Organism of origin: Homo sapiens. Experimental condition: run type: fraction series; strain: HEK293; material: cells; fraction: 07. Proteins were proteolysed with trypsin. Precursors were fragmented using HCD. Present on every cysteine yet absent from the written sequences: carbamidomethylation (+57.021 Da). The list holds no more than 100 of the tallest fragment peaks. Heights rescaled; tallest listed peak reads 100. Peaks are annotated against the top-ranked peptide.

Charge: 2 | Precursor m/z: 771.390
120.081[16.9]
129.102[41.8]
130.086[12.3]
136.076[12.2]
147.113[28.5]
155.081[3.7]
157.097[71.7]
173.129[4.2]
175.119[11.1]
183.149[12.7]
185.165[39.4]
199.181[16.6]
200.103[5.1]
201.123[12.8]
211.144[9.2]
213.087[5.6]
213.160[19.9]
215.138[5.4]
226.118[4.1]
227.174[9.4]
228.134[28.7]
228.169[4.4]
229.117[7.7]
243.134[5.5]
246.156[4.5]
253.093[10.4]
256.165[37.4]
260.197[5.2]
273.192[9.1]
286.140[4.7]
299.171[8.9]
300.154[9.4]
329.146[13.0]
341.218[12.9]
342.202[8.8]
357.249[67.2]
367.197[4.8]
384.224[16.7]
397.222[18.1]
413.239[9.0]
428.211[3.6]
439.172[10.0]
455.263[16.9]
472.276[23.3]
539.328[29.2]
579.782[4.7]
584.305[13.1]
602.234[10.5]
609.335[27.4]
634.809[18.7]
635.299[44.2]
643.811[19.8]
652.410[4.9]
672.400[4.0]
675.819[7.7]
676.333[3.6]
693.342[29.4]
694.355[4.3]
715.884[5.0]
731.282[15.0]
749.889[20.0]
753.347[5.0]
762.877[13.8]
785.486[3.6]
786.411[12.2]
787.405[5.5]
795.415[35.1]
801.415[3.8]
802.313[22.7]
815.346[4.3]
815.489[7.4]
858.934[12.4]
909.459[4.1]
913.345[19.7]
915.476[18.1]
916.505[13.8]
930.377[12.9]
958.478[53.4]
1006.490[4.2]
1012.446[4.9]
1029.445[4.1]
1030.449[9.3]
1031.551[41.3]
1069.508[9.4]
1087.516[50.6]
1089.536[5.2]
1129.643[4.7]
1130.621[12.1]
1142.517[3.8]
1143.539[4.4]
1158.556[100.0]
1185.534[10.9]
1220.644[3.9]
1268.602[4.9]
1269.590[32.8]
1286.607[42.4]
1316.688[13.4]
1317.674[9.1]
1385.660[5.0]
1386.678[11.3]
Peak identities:
a1	129.102
y1-NH3	130.086
Imm-Y	136.076
y1	147.113
b1	157.097
internal PI-CO	183.149
internal QA	200.103
internal PI	211.144
internal DP	213.087
internal VQ	228.134
a2	228.169
internal HD	253.093
b2	256.165
y2	260.197
internal VQA	299.171
internal QAE	329.146
y3	357.249
b3-NH3	367.197
b3	384.224
internal VQAE	428.211
internal WHD	439.172
b4	455.263
y4	472.276
y9²⁺	579.782
b5	584.305
internal YWHD	602.234
y5	609.335
y10-H2O²⁺	634.809
y10-NH3²⁺	635.299
y10²⁺	643.811
y11²⁺	693.342
p-NH3²⁺	762.877
y6	795.415
y7	958.478
y8-H2O	1069.508
y8	1087.516
y9	1158.556
b9	1185.534
y10-H2O	1268.602
y10-NH3	1269.590
y10	1286.607
Candidate: (carb)-LVQAEYWHDPIK [very strong]
Mods: carbamylation on the N-terminus | Chemical formula: C72H104N18O20 | Calculated mass: 1540.7674 Da | Share of listed intensity explained: 61% | Cleavages seen: 11 of 11 | From protein: Palmitoyl-protein thioesterase 1 (PPT1, P50897) | Protein positions: 180-191 | Species: Homo sapiens | Precursor neutral mass: 1540.765 Da